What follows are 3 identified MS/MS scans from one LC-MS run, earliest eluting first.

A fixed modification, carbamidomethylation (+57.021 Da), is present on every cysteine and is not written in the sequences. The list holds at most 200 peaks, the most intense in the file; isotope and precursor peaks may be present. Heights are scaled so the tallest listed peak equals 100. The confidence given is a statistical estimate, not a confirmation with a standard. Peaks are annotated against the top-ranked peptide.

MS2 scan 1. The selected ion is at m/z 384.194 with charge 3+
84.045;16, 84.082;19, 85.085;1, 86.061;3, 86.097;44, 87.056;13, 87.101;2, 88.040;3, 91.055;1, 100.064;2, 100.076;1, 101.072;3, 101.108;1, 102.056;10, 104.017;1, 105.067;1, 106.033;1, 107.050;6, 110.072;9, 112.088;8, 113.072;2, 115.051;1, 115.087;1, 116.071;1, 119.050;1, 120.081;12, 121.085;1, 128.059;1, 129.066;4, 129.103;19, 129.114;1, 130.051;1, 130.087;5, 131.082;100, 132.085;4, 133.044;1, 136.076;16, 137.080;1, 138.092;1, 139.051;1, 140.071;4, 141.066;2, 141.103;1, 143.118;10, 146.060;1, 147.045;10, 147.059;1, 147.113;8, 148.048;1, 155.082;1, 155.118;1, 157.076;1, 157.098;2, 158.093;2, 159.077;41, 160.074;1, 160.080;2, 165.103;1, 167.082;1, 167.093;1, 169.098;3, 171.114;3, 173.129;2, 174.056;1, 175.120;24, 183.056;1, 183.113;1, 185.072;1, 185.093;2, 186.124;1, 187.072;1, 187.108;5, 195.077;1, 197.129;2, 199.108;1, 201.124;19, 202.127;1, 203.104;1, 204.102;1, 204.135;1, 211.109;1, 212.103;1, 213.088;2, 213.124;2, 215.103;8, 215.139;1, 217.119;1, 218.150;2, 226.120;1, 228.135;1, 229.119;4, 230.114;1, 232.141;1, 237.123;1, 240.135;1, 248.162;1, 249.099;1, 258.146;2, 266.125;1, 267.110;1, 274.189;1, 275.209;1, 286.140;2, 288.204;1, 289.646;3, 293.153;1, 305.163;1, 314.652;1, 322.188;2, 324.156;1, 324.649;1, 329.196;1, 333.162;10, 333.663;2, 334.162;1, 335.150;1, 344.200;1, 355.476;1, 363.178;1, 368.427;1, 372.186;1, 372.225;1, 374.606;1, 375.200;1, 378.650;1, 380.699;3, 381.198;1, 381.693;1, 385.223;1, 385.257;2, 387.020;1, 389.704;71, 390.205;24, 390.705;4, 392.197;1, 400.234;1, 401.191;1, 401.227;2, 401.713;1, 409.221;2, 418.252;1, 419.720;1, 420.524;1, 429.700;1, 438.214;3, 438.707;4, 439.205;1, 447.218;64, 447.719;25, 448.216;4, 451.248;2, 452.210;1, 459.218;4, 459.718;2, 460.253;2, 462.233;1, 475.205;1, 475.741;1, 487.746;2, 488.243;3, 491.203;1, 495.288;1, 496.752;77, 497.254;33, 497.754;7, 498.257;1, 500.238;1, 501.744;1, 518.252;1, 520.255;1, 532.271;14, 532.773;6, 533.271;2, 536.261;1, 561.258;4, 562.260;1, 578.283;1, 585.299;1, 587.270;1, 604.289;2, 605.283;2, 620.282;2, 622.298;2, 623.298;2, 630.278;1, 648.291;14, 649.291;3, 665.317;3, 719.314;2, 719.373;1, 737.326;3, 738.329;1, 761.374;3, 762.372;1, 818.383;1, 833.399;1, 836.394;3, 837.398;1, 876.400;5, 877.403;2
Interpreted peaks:
y1 +R 175.12
y3 +SR 418.25
y4 +C 578.28
y4^2 289.65
y5 +S 665.32
y5^2 333.16
y6^2 +L 389.70
y7^2 +D 447.22
y8^2 +V 496.75
y9^2 +A 532.27
b2 +SA 159.08
b3 +V 258.15
y1-NH3 158.09
y3-NH3 401.23
y4-NH3 561.26
y5-NH3 648.29
y5-H2O^2 324.16
y5-NH3^2 324.65
y6-NH3 761.37
y6-H2O^2 380.70
y7-NH3 876.40
y7-H2O^2 438.21
y7-NH3^2 438.71
y8-H2O^2 487.75
y8-NH3^2 488.24
b2-H2O 141.07
b3-H2O 240.14
a2 131.08
int AV-CO 143.12
int AV 171.11
int LS-CO 173.13
int LS-H2O 183.11
int VD-CO 187.11
int LS 201.12
int VD 215.10
int DL 229.12
int AVD 286.14
int SCSR 491.20
imm(L/I) 86.10
imm(D) 88.04
imm(R-NH3) 112.09
imm(R) 129.11
imm(C(cam)) 133.04
imm(L/I) isotope 87.10
a2 isotope 132.09
b2 isotope 160.08
int LS isotope 202.13
y5^2 isotope 333.66
y5^2 2nd isotope 334.16
y6-H2O^2 isotope 381.20
y6^2 isotope 390.21
y6^2 2nd isotope 390.71
y7-NH3^2 isotope 439.21
y7^2 isotope 447.72
y8^2 isotope 497.25
y8^2 2nd isotope 497.75
y8^2 3rd isotope 498.26
y9^2 isotope 532.77
y9^2 2nd isotope 533.27
y4-NH3 isotope 562.26
y5-NH3 isotope 649.29
y6-NH3 isotope 762.37
y7-NH3 isotope 877.40
Matches: {"SAVDLSCSRR": 0.99}
Calculated monoisotopic mass: 1149.5561 Da; Explained intensity: 70%; Bond coverage: 8 of 9

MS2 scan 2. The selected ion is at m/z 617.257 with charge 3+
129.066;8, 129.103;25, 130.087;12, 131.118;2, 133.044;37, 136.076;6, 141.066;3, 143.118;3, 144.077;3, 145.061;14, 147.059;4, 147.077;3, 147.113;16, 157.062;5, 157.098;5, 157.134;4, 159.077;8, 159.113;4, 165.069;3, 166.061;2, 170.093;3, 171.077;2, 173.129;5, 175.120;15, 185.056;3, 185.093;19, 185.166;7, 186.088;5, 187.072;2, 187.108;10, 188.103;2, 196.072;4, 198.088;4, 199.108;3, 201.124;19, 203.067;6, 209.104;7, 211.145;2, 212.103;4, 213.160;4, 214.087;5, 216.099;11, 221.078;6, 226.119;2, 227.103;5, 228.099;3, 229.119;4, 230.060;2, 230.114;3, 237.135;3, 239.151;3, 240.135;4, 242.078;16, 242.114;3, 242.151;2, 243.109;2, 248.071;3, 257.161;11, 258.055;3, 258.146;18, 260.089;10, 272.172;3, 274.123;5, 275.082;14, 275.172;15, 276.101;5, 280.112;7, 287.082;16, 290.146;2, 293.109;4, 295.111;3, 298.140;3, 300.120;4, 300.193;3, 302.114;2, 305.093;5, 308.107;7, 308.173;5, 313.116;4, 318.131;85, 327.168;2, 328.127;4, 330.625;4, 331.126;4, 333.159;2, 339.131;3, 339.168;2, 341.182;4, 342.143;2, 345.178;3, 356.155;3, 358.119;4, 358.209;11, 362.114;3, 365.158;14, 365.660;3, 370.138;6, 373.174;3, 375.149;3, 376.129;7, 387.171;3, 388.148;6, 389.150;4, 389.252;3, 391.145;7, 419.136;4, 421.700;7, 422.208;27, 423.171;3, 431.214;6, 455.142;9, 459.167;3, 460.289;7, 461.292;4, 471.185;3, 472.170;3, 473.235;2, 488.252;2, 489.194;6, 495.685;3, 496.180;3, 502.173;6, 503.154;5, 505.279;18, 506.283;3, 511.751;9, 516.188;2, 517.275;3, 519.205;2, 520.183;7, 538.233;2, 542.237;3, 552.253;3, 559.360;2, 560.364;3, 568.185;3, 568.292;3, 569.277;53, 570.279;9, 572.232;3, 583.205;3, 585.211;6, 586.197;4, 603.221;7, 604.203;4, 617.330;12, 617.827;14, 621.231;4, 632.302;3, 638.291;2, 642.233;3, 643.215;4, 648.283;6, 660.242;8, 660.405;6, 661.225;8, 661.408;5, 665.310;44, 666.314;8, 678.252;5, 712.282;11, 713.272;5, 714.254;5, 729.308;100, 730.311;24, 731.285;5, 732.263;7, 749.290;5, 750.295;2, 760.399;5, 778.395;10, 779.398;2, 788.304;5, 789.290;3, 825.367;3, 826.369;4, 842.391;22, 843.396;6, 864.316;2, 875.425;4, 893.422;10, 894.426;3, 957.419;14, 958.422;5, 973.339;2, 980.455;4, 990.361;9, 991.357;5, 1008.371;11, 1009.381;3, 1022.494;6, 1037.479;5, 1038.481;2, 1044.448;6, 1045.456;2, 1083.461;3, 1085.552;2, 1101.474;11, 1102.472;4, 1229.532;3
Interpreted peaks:
y1 +K 147.11
y2 +Q 275.17
y3 +M[Oxidation] 422.21
y4 +F 569.28
y5 +C 729.31
y5^2 365.16
y6 +I 842.39
y6^2 421.70
y7 +D 957.42
y8 +S 1044.45
y9 +G 1101.47
y11 +GA 1229.53
b2 +GS 145.06
b3 +C 305.09
b4 +N 419.14
b5 +T 520.18
b6 +T 621.23
b7 +G 678.25
b8 +A 749.29
b11 +GSD 1008.37
y1-H2O 129.10
y1-NH3 130.09
y2-H2O 257.16
y2-NH3 258.15
y3-CH4SO 358.21
y4-CH4SO 505.28
y4-NH3 552.25
y5-CH4SO 665.31
y5-NH3 712.28
y5-CH4SO^2 333.16
y6-CH4SO 778.40
y6-NH3 825.37
y7-CH4SO 893.42
y8-CH4SO 980.46
y9-CH4SO 1037.48
y9-H2O 1083.46
y9-H2O^2 542.24
b3-H2O 287.08
b5-H2O 502.17
b5-NH3 503.15
b6-H2O 603.22
b6-NH3 604.20
b7-H2O 660.24
b7-NH3 661.23
b8-H2O 731.29
b8-NH3 732.26
b9-H2O 788.30
b9-NH3 789.29
b11-H2O 990.36
int GA 129.07
int TG-H2O 141.07
int TG 159.08
int SD-H2O 185.06
int GAG 186.09
int NT-CO 188.10
int NT-H2O 198.09
int DI-CO 201.12
int SD 203.07
int TGA-H2O 212.10
int NT 216.10
int DI 229.12
int SC-H2O 230.06
int TGA 230.11
int GSD-H2O 242.08
int SC 248.07
int GSD 260.09
int IC 274.12
int CN 275.08
int M[Oxidation]Q 276.10
int CF-CO 280.11
int FM[Oxidation] 295.11
int CF 308.11
int AGSD 331.13
int CNT-H2O 358.12
int SCN 362.11
int GSDI 373.17
int CNT 376.13
int DIC 389.15
int FM[Oxidation]Q 423.17
int CFM[Oxidation] 455.14
int CFM[Oxidation]Q 583.21
imm(C(cam)) 133.04
y5^2 isotope 365.66
y4-CH4SO isotope 506.28
y4 isotope 570.28
y5-CH4SO isotope 666.31
y5 isotope 730.31
b8 isotope 750.30
y6-CH4SO isotope 779.40
y6 isotope 843.40
y7-CH4SO isotope 894.43
y7 isotope 958.42
b11-H2O isotope 991.36
b11 isotope 1009.38
y9-CH4SO isotope 1038.48
y8 isotope 1045.46
y9 isotope 1102.47
Matches: {"GSCNTTGAGSDICFM[Oxidation]QK": 0.99}
Calculated monoisotopic mass: 1848.7441 Da; Explained intensity: 64%; Bond coverage: 15 of 16

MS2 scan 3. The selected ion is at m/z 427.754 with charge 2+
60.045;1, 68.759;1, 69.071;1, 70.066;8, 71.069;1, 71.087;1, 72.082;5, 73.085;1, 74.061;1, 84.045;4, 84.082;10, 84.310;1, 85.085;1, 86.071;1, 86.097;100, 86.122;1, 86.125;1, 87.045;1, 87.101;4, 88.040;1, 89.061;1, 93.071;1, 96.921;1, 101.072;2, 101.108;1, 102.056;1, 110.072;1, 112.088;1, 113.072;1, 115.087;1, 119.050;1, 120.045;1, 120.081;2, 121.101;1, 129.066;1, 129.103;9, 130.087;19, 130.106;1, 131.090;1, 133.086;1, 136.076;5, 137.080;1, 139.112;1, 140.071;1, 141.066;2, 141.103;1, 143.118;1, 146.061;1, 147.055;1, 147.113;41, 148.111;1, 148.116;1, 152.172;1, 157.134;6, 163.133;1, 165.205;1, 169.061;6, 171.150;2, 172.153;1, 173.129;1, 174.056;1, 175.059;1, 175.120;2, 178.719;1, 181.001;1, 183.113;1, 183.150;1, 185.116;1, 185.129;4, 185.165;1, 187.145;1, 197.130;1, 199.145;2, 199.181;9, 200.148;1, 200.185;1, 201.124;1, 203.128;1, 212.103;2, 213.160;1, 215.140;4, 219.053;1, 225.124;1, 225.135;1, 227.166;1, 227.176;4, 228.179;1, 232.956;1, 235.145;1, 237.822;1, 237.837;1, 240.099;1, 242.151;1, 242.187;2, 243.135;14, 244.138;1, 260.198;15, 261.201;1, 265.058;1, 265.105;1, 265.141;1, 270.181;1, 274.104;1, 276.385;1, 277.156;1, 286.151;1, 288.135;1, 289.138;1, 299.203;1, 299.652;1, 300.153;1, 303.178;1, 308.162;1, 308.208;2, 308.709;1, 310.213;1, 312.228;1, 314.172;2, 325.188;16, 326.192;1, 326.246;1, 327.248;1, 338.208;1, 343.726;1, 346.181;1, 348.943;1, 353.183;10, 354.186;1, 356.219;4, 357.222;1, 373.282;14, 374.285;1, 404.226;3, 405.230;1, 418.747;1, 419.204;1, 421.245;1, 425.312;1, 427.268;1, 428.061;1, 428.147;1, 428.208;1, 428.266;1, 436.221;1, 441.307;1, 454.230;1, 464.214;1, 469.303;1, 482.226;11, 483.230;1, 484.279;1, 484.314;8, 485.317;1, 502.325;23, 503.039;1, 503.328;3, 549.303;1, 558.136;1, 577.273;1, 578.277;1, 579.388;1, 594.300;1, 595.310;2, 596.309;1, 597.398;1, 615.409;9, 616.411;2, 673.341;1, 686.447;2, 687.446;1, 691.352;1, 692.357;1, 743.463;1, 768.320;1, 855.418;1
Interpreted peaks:
y1 +K 147.11
y2 +I 260.20
y3 +L 373.28
y4 +E 502.33
y5 +L 615.41
y5^2 308.21
y6 +A 686.45
y6^2 343.73
y7 +G 743.46
b2 +[Gln->pyro-Glu]-QG 169.06
b3 +A 240.10
b4 +L 353.18
b5 +E 482.23
b6 +L 595.31
y1-H2O 129.10
y1-NH3 130.09
y2-H2O 242.19
y4-H2O 484.31
y5-H2O 597.40
y5-H2O^2 299.20
b5-H2O 464.21
a1 84.05
a2 141.07
a3 212.10
a4 325.19
a5 454.23
prec-H2O^2 418.75
int GA 129.07
int AL-CO 157.13
int AL 185.13
int LI-CO 199.18
int LE-CO 215.14
int LE-H2O 225.12
int LI 227.18
int GAL 242.15
int LE 243.14
int ALE 314.17
int LEL-H2O 338.21
int LEL 356.22
int LELI 469.30
imm(K-NH3) 84.08
imm(L/I) 86.10
imm(Q) 101.07
imm(K) 101.11
imm(E) 102.06
imm(K-NH3) isotope 85.09
y1-H2O isotope 130.11
y1-NH3 isotope 131.09
y1 isotope 148.12
int LI-CO isotope 200.19
int LI isotope 228.18
int LE isotope 244.14
y2 isotope 261.20
y5^2 isotope 308.71
a4 isotope 326.19
b4 isotope 354.19
int LEL isotope 357.22
y3 isotope 374.29
b5 isotope 483.23
y4-H2O isotope 485.32
y4 isotope 503.33
b6 isotope 596.31
y5 isotope 616.41
y6 isotope 687.45
Matches: {"[Gln->pyro-Glu]-QGALELIK": 0.99}
Calculated monoisotopic mass: 853.4909 Da; Explained intensity: 83%; Bond coverage: 7 of 7

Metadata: The sample was obtained from Homo sapiens. The study characterises the protein periostin in human skin and in dermal and pulmonary fibroblasts in vitro. It asks whether periostin forms disulfide-bonded complexes. Gel bands from non-reduced gels were digested and analysed by LC-MS/MS, showing a periostin homodimer and a periostin–fibronectin complex. Protease: trypsin. The instrument was Orbitrap Eclipse, and the fragmentation method was HCD.